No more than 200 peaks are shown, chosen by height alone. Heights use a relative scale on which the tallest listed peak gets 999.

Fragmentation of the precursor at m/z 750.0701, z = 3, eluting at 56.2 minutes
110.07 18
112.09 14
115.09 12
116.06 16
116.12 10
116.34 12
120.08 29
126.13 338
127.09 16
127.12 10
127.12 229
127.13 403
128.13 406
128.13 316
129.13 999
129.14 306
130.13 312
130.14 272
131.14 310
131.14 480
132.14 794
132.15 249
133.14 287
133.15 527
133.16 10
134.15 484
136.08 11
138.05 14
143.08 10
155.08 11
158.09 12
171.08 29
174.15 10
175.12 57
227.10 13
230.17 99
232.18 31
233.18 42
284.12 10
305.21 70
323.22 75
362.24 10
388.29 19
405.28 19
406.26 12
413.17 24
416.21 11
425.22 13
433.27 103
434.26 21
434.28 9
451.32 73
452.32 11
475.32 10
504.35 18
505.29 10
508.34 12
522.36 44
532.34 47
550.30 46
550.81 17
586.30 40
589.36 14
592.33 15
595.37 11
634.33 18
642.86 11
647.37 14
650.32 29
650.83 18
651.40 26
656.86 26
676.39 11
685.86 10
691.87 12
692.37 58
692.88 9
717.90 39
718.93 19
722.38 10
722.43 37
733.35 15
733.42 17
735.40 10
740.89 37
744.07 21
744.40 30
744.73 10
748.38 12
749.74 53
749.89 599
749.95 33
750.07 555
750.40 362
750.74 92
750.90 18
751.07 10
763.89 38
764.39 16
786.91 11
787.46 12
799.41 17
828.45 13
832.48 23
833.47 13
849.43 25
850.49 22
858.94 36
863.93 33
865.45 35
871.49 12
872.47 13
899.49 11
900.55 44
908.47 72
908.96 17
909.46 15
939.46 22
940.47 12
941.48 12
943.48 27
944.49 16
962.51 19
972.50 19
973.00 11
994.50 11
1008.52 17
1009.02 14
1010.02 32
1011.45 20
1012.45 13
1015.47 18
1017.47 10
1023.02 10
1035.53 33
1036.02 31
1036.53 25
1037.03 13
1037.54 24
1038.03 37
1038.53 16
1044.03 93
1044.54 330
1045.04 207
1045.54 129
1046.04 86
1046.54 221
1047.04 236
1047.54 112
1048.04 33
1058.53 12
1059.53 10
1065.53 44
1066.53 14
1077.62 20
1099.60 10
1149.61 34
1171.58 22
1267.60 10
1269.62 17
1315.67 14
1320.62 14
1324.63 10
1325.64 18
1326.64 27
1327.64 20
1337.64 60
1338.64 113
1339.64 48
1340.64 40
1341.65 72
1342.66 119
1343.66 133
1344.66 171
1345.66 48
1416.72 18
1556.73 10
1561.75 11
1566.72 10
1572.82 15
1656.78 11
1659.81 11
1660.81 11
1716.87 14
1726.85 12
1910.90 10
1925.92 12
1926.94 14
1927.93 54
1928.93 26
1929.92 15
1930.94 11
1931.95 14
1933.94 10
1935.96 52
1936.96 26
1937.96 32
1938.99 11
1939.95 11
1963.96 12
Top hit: (+304.21)-QVGSGVTTDQVQAEAK(+304.21) plus a sodium ion in place of a proton (+21.982 Da), site not determined
Estimated confidence: highly likely
Precursor neutral mass: 2247.188 Da
Fragment matches:
451.32,y1
522.36,y2
651.40,y3
722.43,y4
850.49,y5
1077.62,y7
1315.67,y9
1416.72,y10
1572.82,y12
786.91,y12(2+)
1716.87,y14
858.94,y14(2+)
908.47,y15(2+)
433.27,b1
532.34,b2
589.36,b3
676.39,b4
733.42,b5
832.48,b6
1171.58,b9
1726.85,b14
833.47,y5-17
405.28,a1
504.35,a2
744.07,precursor-18(3+)
750.07,precursor(3+)
305.21,tag ion
126.13,tag reporter
127.12,tag reporter
127.12,tag reporter
127.13,tag reporter
128.13,tag reporter
128.13,tag reporter
129.13,tag reporter
129.14,tag reporter
130.13,tag reporter
130.14,tag reporter
131.14,tag reporter
131.14,tag reporter
132.14,tag reporter
132.15,tag reporter
133.14,tag reporter
133.15,tag reporter
133.16,tag reporter
134.15,tag reporter
434.28,b1 iso1
452.32,y1 iso1
744.40,precursor-18(3+) iso1
744.73,precursor-18(3+) iso2
908.96,y15(2+) iso1
909.46,y15(2+) iso2

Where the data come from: The sample was obtained from Homo sapiens. Enzyme: trypsin. The mass spectrometer used was Orbitrap Exploris 480, with HCD as the fragmentation method.